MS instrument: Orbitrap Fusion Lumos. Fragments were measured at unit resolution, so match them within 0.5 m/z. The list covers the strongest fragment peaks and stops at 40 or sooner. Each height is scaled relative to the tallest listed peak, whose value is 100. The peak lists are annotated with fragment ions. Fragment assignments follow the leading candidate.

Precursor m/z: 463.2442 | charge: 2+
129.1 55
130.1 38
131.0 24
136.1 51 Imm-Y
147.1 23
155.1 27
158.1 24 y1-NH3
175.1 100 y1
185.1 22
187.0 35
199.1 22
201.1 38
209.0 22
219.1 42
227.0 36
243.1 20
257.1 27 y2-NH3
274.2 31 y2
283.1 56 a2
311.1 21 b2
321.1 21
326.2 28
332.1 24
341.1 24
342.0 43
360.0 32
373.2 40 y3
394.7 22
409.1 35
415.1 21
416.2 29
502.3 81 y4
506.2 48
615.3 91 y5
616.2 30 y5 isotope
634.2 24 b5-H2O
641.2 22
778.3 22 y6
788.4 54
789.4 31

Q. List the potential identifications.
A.
* M[Oxidation]YLEVVR - 0.99

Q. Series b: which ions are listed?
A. b2.

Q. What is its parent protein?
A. E3 UFM1-protein ligase 1 (Ufl1, B2GV24), residues 512 to 518.